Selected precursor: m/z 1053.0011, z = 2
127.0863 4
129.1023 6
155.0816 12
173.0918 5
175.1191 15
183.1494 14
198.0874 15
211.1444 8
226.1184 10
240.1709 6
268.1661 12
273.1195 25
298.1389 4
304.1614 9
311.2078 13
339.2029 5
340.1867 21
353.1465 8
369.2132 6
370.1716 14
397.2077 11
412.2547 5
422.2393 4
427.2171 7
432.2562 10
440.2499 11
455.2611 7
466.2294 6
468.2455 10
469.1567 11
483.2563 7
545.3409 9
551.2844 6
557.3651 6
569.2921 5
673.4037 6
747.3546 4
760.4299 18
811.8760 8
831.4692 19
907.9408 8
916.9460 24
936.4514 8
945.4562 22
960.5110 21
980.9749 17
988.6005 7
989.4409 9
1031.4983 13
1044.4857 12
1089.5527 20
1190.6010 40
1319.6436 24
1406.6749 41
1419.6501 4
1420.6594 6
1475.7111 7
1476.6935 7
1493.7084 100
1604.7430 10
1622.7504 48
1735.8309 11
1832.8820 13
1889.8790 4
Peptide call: [Carbamyl]-TAGPLESSETEEASQLKER
Posterior probability: 99%
Modified residues: carbamylation on the N-terminus
Molecular formula: C85H141N25O37
Theoretical neutral mass: 2103.9920 Da
Precursor mass error: -2.1 ppm
Matched intensity: 81%
Backbone bonds with an ion: 18 of 18
Taxon: Homo sapiens
Residues the ladder does not order: none
Fragment annotation:
- 127.0863: int(GP-CO)
- 155.0816: int(GP)
- 175.1191: y1
- 183.1494: int(PL-CO)
- 198.0874: b2-H2O
- 211.1444: int(PL)
- 226.1184: int(AGP)
- 268.1661: int(GPL)
- 273.1195: b3
- 304.1614: y2
- 339.2029: int(AGPL)
- 340.1867: int(PLE)
- 370.1716: b4
- 397.2077: int(GPLE)
- 427.2171: int(PLES)
- 432.2562: y3
- 455.2611: a5
- 483.2563: b5
- 545.3409: y4
- 673.4037: y5
- 747.3546: y13(2+)
- 760.4299: y6
- 811.8760: y14(2+)
- 831.4692: y7
- 907.9408: y16-H2O(2+)
- 916.9460: y16(2+)
- 936.4514: y17-H2O(2+)
- 945.4562: y17(2+)
- 960.5110: y8
- 980.9749: y18(2+)
- 1044.4857: prec-NH3(2+)
- 1089.5527: y9
- 1190.6010: y10
- 1319.6436: y11
- 1406.6749: y12
- 1476.6935: y13-NH3
- 1493.7084: y13
- 1604.7430: y14-H2O
- 1622.7504: y14
- 1735.8309: y15
- 1832.8820: y16

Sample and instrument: The sample under study is from Homo sapiens. Sample conditions: clinical group: histologically normal; time: adult; material: natural killer cells; extract: basic reversed-phase peptide fractionation; method: basic reversed-phase fractionation, LTQ Orbitrap Elite; fraction: 02. Protein digestion was performed with trypsin. Ions fragmented via HCD.